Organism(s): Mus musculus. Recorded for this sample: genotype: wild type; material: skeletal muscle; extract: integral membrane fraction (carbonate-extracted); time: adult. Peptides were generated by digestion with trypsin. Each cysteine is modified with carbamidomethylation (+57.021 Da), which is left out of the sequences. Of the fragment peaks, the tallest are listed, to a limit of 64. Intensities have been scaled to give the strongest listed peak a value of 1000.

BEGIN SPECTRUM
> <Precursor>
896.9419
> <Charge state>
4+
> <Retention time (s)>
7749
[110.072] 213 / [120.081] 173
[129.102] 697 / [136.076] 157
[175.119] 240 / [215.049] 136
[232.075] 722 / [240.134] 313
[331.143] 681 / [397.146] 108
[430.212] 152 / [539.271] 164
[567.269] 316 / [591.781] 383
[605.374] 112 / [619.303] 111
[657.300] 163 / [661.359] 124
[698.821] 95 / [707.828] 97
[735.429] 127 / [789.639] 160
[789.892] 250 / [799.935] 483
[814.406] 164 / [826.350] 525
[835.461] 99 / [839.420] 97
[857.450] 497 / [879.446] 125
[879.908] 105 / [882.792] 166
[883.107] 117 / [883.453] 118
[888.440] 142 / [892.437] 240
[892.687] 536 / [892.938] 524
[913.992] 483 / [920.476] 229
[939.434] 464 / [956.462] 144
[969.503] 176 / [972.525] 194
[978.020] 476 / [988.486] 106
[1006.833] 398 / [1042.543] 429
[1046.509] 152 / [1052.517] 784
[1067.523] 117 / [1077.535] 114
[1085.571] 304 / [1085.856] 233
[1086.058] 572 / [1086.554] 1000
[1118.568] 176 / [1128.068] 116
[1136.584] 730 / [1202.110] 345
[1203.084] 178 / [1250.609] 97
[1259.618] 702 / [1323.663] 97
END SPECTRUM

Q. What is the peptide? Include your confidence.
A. ACVVHGSDLKDMTSEQLDEILRDHTEIVFAR (high, 99%)

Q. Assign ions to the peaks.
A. 110.07 H immonium, 120.08 F immonium, 175.12 y1, 232.08 b2, 331.14 b3, 397.15 int HGSD, 430.21 b4, 539.27 a5, 567.27 b5, 591.78 b11 2+, 605.37 y5, 657.30 b12 2+, 698.82 b13-H2O 2+, 707.83 b13 2+, 799.94 y13 2+, 814.41 y28 4+, 826.35 b8, 835.46 y7, 857.45 y14 2+, 892.44 p-H2O 4+, 892.69 p-NH3 4+, 892.94 p-NH3 4+ isotope, 913.99 y15 2+, 920.48 y23 3+, 939.43 b9, 969.50 y16-NH3 2+, 972.53 y8, 978.02 y16 2+, 1006.83 y26 3+, 1042.54 y17 2+, 1052.52 y27 3+, 1067.52 b10, 1077.54 y18-NH3 2+, 1086.06 y18 2+, 1086.55 y18 2+ isotope, 1118.57 y29 3+, 1128.07 y19-NH3 2+, 1136.58 y19 2+, 1202.11 y20 2+, 1250.61 y21-H2O 2+, 1259.62 y21 2+, 1323.66 y22 2+